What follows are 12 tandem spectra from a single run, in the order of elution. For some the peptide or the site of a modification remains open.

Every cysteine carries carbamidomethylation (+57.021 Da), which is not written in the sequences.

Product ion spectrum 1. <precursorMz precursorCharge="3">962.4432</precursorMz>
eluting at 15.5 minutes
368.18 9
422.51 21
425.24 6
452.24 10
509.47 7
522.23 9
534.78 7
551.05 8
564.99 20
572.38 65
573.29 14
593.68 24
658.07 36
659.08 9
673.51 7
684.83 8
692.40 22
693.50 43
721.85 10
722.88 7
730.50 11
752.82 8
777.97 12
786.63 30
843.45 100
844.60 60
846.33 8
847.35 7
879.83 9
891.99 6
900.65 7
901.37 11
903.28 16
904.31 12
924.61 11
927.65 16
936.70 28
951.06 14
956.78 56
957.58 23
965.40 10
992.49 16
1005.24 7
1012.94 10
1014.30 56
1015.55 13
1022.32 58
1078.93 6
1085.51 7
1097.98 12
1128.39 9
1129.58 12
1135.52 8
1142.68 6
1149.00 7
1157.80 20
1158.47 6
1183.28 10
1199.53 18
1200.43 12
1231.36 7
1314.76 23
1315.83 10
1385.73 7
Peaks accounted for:
- 368.18: b(4)
- 422.51: y(8)^2
- 425.24: b(5)
- 452.24: b(11)^2
- 522.23: b(6)
- 564.99: b(13)^2
- 572.38: y(5)
- 573.29: y(5)+i
- 593.68: b(14)^2
- 658.07: b(15)^2 or y(14)^2
- 673.51: y(6)
- 692.40: b(8)
- 693.50: b(16)^2
- 721.85: b(17)^2
- 730.50: y(7)
- 786.63: y(17)^2 or b(18)^2
- 843.45: y(8)
- 844.60: y(8)+i
- 846.33: b(10)
- 879.83: y(19)^2
- 901.37: b(21)^2
- 924.61: y(30)^3
- 927.65: b(22)-H2O^2
- 936.70: b(22)^2
- 956.78: prec-H2O^3
- 965.40: b(23)^2
- 1012.94: b(24)-H2O^2
- 1014.30: y(10)
- 1022.32: b(24)^2
- 1085.51: y(11)
- 1097.98: y(24)^2 or b(26)-H2O^2
- 1142.68: y(12)
- 1157.80: b(27)^2
- 1199.53: y(13)
- 1200.43: y(13)+i
- 1231.36: y(27)^2
- 1314.76: b(15) or y(14)
- 1385.73: b(16)
Proposed sequence: GGPRGPP[Oxidation]GPGGPQGEAGEDGGAGNP[Oxidation]GTP[Oxidation]GQVR, probability 0.55; or GGPRGPPGP[Oxidation]GGPQGEAGEDGGAGNP[Oxidation]GTP[Oxidation]GQVR, probability 0.15
Same sequence; the site is what is uncertain.

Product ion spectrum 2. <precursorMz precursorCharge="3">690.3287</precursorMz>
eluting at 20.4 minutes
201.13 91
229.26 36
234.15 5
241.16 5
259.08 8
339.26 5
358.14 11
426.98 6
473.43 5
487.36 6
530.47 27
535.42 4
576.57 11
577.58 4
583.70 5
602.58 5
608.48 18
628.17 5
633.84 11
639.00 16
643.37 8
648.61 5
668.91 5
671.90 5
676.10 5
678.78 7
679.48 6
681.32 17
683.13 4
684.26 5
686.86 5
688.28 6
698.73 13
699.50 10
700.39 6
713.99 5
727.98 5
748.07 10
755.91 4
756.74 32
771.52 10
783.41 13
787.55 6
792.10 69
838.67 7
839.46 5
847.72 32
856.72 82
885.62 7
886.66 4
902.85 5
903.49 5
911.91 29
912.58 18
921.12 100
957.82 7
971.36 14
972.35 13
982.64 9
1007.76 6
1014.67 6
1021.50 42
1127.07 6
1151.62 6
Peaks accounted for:
- 201.13: a(2)
- 229.26: b(2)
- 358.14: b(3)
- 473.43: y(4)
- 487.36: b(4)
- 530.47: y(5)
- 576.57: y(10)^2
- 633.84: y(11)^2
- 643.37: y(6)
- 713.99: b(12)^2
- 756.74: y(13)^2
- 771.52: y(7)
- 792.10: y(14)^2
- 847.72: y(15)-H2O^2
- 856.72: y(15)^2
- 885.62: y(8)
- 886.66: y(8)+i
- 911.91: y(16)-H2O^2
- 921.12: y(16)^2
- 1014.67: y(9)
- 1151.62: y(10)
Proposed sequence: DLEEANMN[Deamidated]HENQLGGLRK, probability 0.60; or DLEEAN[Deamidated]MNHENQLGGLRK, probability 0.35
Same sequence; the site is what is uncertain.
Taxon: Caenorhabditis elegans

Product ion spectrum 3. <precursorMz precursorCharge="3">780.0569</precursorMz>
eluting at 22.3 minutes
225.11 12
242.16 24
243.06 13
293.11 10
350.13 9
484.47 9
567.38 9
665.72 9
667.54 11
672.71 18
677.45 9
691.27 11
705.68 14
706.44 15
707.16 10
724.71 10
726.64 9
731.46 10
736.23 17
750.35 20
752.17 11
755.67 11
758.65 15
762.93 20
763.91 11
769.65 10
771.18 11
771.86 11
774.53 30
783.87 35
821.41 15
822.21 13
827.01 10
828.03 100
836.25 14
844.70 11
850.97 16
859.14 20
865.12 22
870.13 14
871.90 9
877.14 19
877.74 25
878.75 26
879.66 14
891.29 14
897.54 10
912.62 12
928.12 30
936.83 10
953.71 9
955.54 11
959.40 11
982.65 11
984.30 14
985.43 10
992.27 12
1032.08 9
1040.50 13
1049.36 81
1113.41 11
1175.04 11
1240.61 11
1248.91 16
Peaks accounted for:
- 225.11: b(2)-NH3
- 242.16: b(2)
- 706.44: y(13)^2
- 821.41: y(8)
- 828.03: y(16)^2
- 877.74: y(17)^2
- 928.12: y(18)^2
- 984.30: y(9) or b(10)
- 992.27: y(19)^2
- 1049.36: y(20)^2
- 1113.41: y(10)
Proposed sequence: LQNQTVGADGKLQ[Deamidated]YSGIADCAK, probability 0.55; or LQNQTVGADGKLQYSGIADCAK with an M+1 precursor, probability 0.30
A deamidated peptide is hard to tell from a heavier isotope of the unmodified one.
Taxon: Caenorhabditis elegans

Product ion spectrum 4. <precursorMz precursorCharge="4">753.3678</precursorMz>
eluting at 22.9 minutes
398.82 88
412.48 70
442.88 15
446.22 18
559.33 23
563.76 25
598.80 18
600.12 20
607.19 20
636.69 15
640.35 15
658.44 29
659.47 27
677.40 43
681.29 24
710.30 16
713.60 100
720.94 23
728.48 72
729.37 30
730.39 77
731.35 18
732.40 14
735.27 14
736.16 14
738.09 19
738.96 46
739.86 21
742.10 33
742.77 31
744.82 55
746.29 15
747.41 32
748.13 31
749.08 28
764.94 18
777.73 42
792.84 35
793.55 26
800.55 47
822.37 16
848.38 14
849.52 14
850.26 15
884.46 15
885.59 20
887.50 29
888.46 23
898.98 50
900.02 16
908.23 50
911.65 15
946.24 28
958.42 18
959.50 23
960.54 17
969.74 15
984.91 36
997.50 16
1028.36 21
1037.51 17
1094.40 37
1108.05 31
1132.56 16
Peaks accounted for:
- 398.82: b(7)^2
- 412.48: y(6)^2
- 681.29: b(6)
- 713.60: b(14)^2
- 728.48: y(11)^2
- 738.96: y(19)^3
- 777.73: b(15)^2
- 792.84: y(12)^2
- 850.26: y(13)^2
- 898.98: y(14)^2
- 908.23: b(17)^2 or b(24)^3
- 984.91: y(16)^2
- 1094.40: b(20)^2
Proposed sequence: LGRRPTDSASATPDEPYAWDSREYLR with an M+1 precursor, probability 0.90
Modifications: none; Formula: C130H197N39O44; Monoisotopic mass: 3008.4377 Da; Taxon: Caenorhabditis elegans

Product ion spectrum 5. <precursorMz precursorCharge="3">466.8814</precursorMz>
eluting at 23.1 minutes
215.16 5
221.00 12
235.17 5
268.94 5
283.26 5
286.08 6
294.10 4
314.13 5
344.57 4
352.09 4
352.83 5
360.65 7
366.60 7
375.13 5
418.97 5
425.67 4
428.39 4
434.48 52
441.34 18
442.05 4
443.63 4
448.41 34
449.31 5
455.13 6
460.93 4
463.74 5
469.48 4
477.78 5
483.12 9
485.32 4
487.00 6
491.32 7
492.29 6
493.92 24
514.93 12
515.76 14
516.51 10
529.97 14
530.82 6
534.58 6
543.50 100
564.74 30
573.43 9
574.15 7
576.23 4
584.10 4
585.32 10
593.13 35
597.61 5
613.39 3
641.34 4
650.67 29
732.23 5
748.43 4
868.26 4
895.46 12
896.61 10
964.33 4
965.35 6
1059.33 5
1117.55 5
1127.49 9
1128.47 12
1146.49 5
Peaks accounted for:
- 221.00: b(2)
- 235.17: y(2)-H2O
- 448.41: b(7)^2
- 529.97: b(8)^2
- 564.74: b(9)-H2O^2 or b(9)-NH3^2
- 573.43: b(9)^2
- 585.32: b(5)
- 748.43: b(6)
- 895.46: b(7)
- 1127.49: b(9)-H2O
- 1128.47: b(9)-NH3
Proposed sequence: YGAHRYFYSFS with an M+1 precursor, probability 0.95
Modifications: none; Formula: C68H84N16O17; Monoisotopic mass: 1396.6200 Da; Taxon: Caenorhabditis elegans

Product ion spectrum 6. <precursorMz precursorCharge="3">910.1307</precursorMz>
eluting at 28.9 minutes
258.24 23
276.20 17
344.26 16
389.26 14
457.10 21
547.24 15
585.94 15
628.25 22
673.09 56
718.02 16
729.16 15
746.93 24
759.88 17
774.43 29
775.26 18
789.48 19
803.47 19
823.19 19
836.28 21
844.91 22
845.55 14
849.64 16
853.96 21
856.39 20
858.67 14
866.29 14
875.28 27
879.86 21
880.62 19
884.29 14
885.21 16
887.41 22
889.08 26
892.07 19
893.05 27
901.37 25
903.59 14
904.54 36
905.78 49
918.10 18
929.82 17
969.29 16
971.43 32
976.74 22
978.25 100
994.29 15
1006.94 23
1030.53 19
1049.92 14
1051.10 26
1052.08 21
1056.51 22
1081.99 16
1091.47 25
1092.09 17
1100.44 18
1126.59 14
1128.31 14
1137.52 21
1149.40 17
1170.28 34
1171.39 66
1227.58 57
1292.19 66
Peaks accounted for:
- 276.20: y(2)
- 389.26: y(3)
- 547.24: y(5)
- 585.94: b(11)^2
- 628.25: b(6)
- 673.09: y(13)^2
- 774.43: y(8)
- 775.26: y(8)+i
- 856.39: b(8)
- 879.86: y(17)^2
- 885.21: b(16)^2
- 971.43: b(9)
- 978.25: b(18)^2
- 994.29: y(19)^2
- 1006.94: b(19)^2
- 1051.10: y(20)^2
- 1091.47: b(21)^2
- 1170.28: b(23)^2 or b(11)
- 1227.58: b(24)^2
Proposed sequence: SRLVGDLDDAQVDVERAN[Deamidated]GVASALEK, probability 0.95
Modifications: deamidation on N18; Formula: C113H190N34O44; Monoisotopic mass: 2727.3675 Da; Mass error: +1.0 ppm; Taxon: Caenorhabditis elegans

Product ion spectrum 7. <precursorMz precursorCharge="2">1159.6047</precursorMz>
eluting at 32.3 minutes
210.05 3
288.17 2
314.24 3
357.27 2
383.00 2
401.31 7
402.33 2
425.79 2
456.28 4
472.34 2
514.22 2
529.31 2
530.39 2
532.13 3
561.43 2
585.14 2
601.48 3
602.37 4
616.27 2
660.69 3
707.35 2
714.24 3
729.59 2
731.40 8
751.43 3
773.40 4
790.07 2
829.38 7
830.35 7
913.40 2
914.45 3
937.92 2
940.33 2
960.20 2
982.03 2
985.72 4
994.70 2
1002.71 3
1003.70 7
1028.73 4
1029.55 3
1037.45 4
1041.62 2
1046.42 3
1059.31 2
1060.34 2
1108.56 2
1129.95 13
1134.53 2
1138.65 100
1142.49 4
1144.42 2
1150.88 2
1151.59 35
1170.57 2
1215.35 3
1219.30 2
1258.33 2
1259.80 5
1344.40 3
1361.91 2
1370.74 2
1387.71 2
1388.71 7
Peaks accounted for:
- 288.17: y(2)
- 314.24: b(3)
- 514.22: b(5)-H2O
- 601.48: y(5)
- 714.24: b(7)-NH3
- 731.40: b(7)
- 914.45: b(9)-NH3
- 1028.73: y(9)
- 1151.59: prec-NH3^2
Proposed sequence: ALESMQASLETEAKGK[Carbamyl]AELLR, probability 0.55; or ALESMQASLETEAK[Carbamyl]GKAELLR, probability 0.25
Same sequence; the site is what is uncertain.
Taxon: Caenorhabditis elegans

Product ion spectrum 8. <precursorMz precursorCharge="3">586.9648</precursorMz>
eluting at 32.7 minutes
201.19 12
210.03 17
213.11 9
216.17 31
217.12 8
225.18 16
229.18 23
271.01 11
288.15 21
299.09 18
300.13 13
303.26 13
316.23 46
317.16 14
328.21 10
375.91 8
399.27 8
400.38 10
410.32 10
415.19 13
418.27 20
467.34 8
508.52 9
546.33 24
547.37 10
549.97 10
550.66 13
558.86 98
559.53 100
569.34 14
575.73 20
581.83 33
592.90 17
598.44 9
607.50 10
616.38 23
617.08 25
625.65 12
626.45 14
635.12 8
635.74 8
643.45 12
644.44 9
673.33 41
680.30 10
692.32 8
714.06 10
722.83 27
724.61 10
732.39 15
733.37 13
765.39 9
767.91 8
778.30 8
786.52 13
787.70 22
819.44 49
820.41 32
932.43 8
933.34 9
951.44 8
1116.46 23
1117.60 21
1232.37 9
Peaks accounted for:
- 288.15: a(2)
- 303.26: y(2)
- 316.23: b(2)
- 410.32: y(6)^2
- 415.19: b(3)
- 418.27: y(3)
- 546.33: y(4)
- 547.37: y(4)+i
- 549.97: y(9)-H2O^2
- 558.86: y(9)^2
- 598.44: b(10)-H2O^2
- 607.50: b(10)^2 or y(10)-H2O^2
- 616.38: y(10)^2
- 643.45: b(5)
- 673.33: y(11)^2
- 732.39: y(5)
- 819.44: y(6)
- 820.41: y(6)+i
- 932.43: y(7)
- 1116.46: y(9)
Proposed sequence: WEVLDPSISWQN[Deamidated]RK, probability 0.95
Modifications: deamidation on N12; Formula: C80H119N21O24; Monoisotopic mass: 1757.8737 Da; Mass error: -0.6 ppm; Taxon: Caenorhabditis elegans

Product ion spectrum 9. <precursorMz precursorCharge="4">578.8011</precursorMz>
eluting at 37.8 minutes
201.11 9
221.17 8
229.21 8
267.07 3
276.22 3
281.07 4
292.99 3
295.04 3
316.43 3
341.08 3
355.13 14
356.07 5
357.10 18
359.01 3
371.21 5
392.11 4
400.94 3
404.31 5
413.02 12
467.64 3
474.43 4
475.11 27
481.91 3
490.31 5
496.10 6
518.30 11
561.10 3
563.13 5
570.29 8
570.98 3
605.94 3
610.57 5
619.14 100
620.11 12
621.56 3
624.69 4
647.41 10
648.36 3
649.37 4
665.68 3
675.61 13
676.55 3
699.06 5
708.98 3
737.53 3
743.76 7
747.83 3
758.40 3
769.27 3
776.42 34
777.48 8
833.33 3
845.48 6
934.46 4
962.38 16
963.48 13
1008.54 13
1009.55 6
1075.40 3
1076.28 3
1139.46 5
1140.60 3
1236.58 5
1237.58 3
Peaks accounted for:
- 276.22: y(2)
- 371.21: b(3)
- 404.31: y(3)
- 413.02: y(10)^3
- 475.11: y(4)
- 490.31: a(4)
- 518.30: b(4)
- 619.14: y(10)^2
- 647.41: b(5)
- 648.36: b(5)+i
- 675.61: y(11)^2
- 758.40: b(6)-H2O
- 776.42: b(6)
- 777.48: b(6)+i
- 845.48: y(7)
- 934.46: a(7)
- 962.38: b(7)
- 963.48: b(7)+i
- 1008.54: y(8)
- 1236.58: y(10)
- 1237.58: y(10)+i
Proposed sequence: RLTFEEWLPMYEQLAKEK with an M+1 precursor, probability 0.99
Modifications: none; Formula: C107H163N25O30S; Monoisotopic mass: 2310.1718 Da; Taxon: Caenorhabditis elegans

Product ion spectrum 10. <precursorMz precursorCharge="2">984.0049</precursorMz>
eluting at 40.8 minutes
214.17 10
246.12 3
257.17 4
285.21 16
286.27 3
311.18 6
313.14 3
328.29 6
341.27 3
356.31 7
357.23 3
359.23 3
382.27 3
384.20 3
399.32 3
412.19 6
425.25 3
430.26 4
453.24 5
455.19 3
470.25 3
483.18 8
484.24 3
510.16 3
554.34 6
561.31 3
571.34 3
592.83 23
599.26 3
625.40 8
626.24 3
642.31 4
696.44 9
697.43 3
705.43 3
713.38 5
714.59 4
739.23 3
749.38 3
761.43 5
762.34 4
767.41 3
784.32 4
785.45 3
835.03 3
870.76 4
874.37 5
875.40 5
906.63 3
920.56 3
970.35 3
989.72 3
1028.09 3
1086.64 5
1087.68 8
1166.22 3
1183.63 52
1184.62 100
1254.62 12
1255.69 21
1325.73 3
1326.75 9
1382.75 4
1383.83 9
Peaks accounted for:
- 214.17: b(3)
- 246.12: y(2)
- 257.17: a(4)
- 285.21: b(4)
- 328.29: a(5)
- 341.27: y(3)-H2O
- 356.31: b(5)
- 359.23: y(3)
- 430.26: y(4)
- 453.24: b(6)-NH3
- 470.25: b(6)
- 561.31: y(5)
- 625.40: b(8)-NH3
- 626.24: b(8)-NH3+i
- 642.31: b(8)
- 696.44: b(9)-NH3
- 697.43: b(9)-NH3+i
- 713.38: b(9)
- 761.43: y(7)
- 767.41: b(10)-NH3
- 784.32: b(10)
- 989.72: y(9)
- 1086.64: y(10)
- 1183.63: y(11)
- 1254.62: y(12)
- 1325.73: y(13)
- 1382.75: y(14)
Proposed sequence: AAAAANN[Deamidated]GAAPPDLSLMALAR, probability 0.95
Modifications: deamidation on N7; Formula: C83H139N25O28S; Monoisotopic mass: 1965.9942 Da; Mass error: +0.5 ppm; Taxon: Caenorhabditis elegans

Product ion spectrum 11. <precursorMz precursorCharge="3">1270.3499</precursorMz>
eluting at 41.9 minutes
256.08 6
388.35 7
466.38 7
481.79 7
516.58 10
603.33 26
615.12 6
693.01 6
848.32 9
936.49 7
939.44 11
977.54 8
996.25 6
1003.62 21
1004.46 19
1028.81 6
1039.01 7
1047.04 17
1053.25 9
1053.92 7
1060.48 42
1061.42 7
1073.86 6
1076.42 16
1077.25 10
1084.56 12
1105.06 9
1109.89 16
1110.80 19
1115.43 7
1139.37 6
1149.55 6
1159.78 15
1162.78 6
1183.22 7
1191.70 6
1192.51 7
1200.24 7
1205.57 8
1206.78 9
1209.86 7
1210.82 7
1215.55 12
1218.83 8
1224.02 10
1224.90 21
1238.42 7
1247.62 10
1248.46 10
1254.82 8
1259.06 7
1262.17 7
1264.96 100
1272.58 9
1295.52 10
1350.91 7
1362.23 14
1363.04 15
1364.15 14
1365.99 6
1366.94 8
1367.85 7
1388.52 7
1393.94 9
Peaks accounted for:
- 256.08: b(2)
- 388.35: y(4)
- 466.38: b(4)
- 603.33: y(6)
- 848.32: b(8)
- 939.44: b(18)^2
- 977.54: y(9)
- 1003.62: b(19)^2
- 1060.48: b(20)^2
- 1076.42: y(10)
- 1077.25: y(10)+i
- 1109.89: b(21)^2
- 1191.70: y(11)
- 1218.83: a(12)
- 1224.02: b(23)^2
- 1238.42: y(23)^2
- 1366.94: b(26)^2
Proposed sequence: RVPLPEGVIATISTAQKDEIVVEGNDVQFVSQAAAR with an M+1 precursor, probability 0.90
Modifications: none; Formula: C166H275N47O55; Monoisotopic mass: 3807.0167 Da; Taxon: Caenorhabditis elegans

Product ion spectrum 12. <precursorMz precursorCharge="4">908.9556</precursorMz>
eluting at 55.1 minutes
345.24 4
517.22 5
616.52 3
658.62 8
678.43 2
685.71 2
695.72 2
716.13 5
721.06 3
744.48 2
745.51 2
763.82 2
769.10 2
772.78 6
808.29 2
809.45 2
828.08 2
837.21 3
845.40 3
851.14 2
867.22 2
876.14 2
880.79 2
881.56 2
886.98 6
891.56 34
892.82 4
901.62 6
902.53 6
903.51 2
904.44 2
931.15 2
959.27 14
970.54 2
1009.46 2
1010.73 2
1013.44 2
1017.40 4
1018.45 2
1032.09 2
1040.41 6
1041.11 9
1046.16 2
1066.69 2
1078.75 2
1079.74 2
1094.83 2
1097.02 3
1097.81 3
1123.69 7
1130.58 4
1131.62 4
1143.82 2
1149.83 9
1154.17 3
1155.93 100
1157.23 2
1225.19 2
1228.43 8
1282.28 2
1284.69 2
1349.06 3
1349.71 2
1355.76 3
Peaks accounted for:
- 345.24: y(3)
- 517.22: y(5)
- 845.40: y(8)
- 901.62: y(17)^2
- 902.53: y(9)
- 903.51: y(9)+i
- 959.27: y(18)^2
- 1017.40: y(10)
- 1018.45: y(10)+i
- 1040.41: y(19)^2
- 1130.58: y(11)
- 1149.83: y(31)-H2O^3 or y(31)-NH3^3
- 1155.93: y(31)^3
- 1228.43: y(22)^2
- 1284.69: y(23)^2
- 1349.06: y(24)^2
Proposed sequence: APPSQDVLKEIFN[Deamidated]LYDEELDGKIDGTQVGDVAR, probability 0.70; or APPSQ[Deamidated]DVLKEIFNLYDEELDGKIDGTQVGDVAR, probability 0.10
Same sequence; the site is what is uncertain.

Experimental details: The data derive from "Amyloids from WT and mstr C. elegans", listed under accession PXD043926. Sample species: Caenorhabditis elegans. The study profiles the amyloid proteome of Caenorhabditis elegans, comparing wild-type (N2) worms with an mstr strain. Amyloids were enriched from young adult worms and analysed by bottom-up proteomics. Experimental condition: strain: N2; genotype: wild type; material: whole worms; time: young adult; extract: amyloid enrichment (water-recovered, NaCl-precipitated insoluble fraction). The peptides come from proteins digested with trypsin. Instrument and fragmentation method: Orbitrap Fusion Lumos, HCD. Fragments were measured at unit resolution, so match them within 0.5 m/z.